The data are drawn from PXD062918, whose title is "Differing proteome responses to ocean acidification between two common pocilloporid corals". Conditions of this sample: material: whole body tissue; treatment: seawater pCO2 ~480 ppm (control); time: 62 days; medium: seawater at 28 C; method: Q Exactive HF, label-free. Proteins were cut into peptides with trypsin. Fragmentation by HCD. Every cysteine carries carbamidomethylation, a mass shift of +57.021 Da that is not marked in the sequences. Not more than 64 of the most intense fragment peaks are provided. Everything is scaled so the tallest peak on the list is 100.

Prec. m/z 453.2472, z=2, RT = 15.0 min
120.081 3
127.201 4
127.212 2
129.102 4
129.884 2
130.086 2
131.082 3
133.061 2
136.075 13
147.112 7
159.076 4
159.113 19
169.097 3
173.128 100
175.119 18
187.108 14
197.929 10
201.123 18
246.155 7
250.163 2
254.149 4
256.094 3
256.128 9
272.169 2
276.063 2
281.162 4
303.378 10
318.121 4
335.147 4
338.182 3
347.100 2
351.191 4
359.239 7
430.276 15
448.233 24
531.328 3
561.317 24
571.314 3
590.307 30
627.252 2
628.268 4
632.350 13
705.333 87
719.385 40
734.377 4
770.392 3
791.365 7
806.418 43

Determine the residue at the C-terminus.
R, that is, arginine.

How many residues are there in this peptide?
8 amino acid residues.

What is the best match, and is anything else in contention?
- VSSALICR (very strong, 99%)

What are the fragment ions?
159.113 = a2 | 169.097 = b2-H2O | 175.119 = y1 | 187.108 = b2 | 256.128 = b3-H2O | 281.162 = y4++ | 318.121 = y2-NH3 | 335.147 = y2 | 351.191 = y6-H2O++ | 448.233 = y3 | 561.317 = y4 | 632.350 = y5 | 719.385 = y6 | 806.418 = y7

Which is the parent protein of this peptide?
UDP-glucose:glycoprotein glucosyltransferase 1 (Uggt1, A0A2B4SGG0), residues 952 to 959.

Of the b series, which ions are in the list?
b2.